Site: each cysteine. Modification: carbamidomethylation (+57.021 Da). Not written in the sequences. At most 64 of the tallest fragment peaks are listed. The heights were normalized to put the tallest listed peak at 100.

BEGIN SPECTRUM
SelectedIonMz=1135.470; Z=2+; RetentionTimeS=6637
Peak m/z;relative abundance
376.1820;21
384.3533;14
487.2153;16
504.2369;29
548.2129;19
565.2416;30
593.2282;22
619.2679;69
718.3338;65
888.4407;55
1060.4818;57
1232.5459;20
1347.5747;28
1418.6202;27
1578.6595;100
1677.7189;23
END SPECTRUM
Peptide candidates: {"WGEGYVCADGN[Deamidated]GDGIVDQNDK": "98%"}
Mods: deamidation on N11
Share of listed intensity explained: 95%
Cleavages seen: 11 of 20
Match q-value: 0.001
Measured neutral mass: 2268.925 Da
Residues whose order the peaks leave open: W1-Y5, G10-N11, G12-D13, G14-I15, N19-K21
Interpreted peaks: [(376.18, "y_3"), (487.22, "y_4-NH3"), (504.24, "y_4"), (565.24, "a_5"), (593.23, "b_5"), (619.27, "y_5"), (718.33, "y_6"), (888.44, "y_8"), (1060.48, "y_10"), (1232.55, "y_12"), (1347.57, "y_13"), (1418.62, "y_14"), (1578.66, "y_15"), (1677.72, "y_16")]

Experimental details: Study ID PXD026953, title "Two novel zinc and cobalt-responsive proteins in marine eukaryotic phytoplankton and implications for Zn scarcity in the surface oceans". Enzymatic digestion was performed using trypsin. MS/MS acquired on Q Exactive.